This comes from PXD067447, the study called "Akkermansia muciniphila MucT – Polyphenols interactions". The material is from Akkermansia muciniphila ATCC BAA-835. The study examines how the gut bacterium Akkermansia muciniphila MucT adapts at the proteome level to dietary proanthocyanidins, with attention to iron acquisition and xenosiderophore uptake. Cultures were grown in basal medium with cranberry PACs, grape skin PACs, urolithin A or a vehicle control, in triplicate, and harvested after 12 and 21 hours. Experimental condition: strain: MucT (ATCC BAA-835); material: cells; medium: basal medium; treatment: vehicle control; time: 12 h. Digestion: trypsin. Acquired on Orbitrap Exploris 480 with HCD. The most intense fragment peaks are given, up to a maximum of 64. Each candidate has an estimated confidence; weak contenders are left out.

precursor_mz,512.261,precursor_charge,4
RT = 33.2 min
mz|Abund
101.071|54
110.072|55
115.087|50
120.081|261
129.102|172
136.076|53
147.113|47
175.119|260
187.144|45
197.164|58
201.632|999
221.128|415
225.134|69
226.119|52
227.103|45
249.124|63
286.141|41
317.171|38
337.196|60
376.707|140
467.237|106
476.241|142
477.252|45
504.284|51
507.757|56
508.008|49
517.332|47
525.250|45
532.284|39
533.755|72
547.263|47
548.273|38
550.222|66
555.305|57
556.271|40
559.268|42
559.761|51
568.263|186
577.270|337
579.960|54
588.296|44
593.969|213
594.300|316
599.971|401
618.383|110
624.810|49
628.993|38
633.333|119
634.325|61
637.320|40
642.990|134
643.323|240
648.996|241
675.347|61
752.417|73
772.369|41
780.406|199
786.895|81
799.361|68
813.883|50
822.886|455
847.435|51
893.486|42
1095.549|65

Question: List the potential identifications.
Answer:
1. TFLRDFLSDYDRDARR 0.99

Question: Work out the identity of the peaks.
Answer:
m/z 175.119: y1 +R
m/z 201.632: y3^2 +AR
m/z 337.196: y5^2 +RD
m/z 225.134: y5^3
m/z 476.241: y7^2 +YD
m/z 533.755: y8^2 +D
m/z 577.270: y9^2 +S
m/z 599.971: y14^3
m/z 648.996: y15^3 +F
m/z 249.124: b2 +TF
m/z 633.333: b5 +LRD
m/z 317.171: b5^2
m/z 780.406: b6 +F
m/z 893.486: b7 +L
m/z 1095.549: b9 +SD
m/z 548.273: b9^2
m/z 822.886: b13^2
m/z 467.237: y7-H2O^2
m/z 568.263: y9-H2O^2
m/z 624.810: y10-H2O^2
m/z 813.883: b13-H2O^2
m/z 221.128: a2
m/z 507.757: precursor-H2O^4
m/z 508.008: precursor-NH3^4
m/z 532.284: FLRD internal
m/z 550.222: DYDR internal
m/z 120.081: immonium F
m/z 136.076: immonium Y

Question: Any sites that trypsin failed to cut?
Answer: 3, namely after R4, R12 and R15.

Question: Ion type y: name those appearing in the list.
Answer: y1, y3, y5, y7, y8, y9, y14 and y15.

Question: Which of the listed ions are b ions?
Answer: b2, b5, b6, b7, b9 and b13.

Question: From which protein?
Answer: Glycosyltransferase (Amuc_0944, B2UQP1), residues 27 to 42.